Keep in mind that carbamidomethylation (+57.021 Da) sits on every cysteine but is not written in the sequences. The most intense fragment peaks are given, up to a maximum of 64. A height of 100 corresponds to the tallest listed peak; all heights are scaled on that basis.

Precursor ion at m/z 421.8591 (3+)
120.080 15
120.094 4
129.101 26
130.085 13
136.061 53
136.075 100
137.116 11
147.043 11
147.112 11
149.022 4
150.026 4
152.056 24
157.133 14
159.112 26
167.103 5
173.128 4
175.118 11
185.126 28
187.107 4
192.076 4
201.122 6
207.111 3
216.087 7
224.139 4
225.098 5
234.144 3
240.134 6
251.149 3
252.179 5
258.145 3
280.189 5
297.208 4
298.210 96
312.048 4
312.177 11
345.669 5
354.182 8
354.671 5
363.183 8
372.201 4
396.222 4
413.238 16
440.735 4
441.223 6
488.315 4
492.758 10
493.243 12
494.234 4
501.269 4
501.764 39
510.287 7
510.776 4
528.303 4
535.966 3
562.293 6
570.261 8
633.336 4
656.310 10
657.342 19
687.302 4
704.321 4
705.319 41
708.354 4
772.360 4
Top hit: YGR[+10.0083]AES[+79.9663]PDLR[+10.0083] [confident]
Error: -0.4 ppm
Share of listed intensity explained: 41%
Bonds covered: 4 of 9
From protein: Pre-mRNA 3'-end-processing factor FIP1 (FIP1L1, Q6UN15)
Position in protein: 299-308
Neutral mass: 1262.555 Da
Order not fixed by the main ion series: Y1-S6
Fragment matches:
136.075: immonium Y
185.126: y1
224.139: internal GR[+10.0083]
298.210: y2
354.671: y6-H3PO4++
396.222: y3-NH3
413.238: y3
441.223: b4-NH3
501.764: y9-H3PO4++
510.287: y4
570.261: b5-NH3
656.310: b6-H3PO4
708.354: y6-H3PO4

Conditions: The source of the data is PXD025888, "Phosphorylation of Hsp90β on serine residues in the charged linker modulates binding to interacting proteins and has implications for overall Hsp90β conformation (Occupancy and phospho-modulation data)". The sample was obtained from Homo sapiens. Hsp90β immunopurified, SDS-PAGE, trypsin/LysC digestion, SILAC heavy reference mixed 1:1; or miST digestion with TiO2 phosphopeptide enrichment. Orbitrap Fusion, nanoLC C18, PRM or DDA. Analysis was carried out on Orbitrap Fusion.